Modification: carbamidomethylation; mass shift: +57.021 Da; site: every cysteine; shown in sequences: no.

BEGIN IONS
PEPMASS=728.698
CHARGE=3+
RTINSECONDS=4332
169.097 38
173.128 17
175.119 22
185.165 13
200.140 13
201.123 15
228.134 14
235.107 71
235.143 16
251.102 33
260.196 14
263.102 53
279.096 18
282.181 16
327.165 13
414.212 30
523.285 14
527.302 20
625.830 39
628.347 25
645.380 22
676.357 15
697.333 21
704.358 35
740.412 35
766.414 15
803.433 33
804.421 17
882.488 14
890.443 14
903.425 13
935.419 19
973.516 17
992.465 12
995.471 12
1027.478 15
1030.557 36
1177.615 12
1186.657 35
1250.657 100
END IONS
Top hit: DFMTGTPAIPGNELPM(+15.99)HVIK [good, 90%]
Modified residues: oxidation on M16
Molecular formula: C97H154N24O29S2
Intensity explained: 40%
Cleavages seen: 5 of 19
From protein: GMP synthase (glutamine-hydrolyzing) (A0A7M7QSJ6)
Protein positions: 685-704
Species: Nasonia vitripennis
Order not fixed by the main ion series: D1-F2, M3-T6, P7-I9, P10-L14, P15-V18, I19-K20
Matched peaks:
mz,ion
1250.66,y11
235.11,a2
263.10,b2
625.83,y11(2+)
740.41,y6
1186.66,y11-CH4SO
282.18,internal PAI
766.41,y14(2+)
260.20,y2
327.17,internal GTPA

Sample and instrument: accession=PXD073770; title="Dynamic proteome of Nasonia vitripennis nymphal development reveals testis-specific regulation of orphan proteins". Taxon: Nasonia vitripennis. Digested with trypsin. Recorded on Q Exactive HF.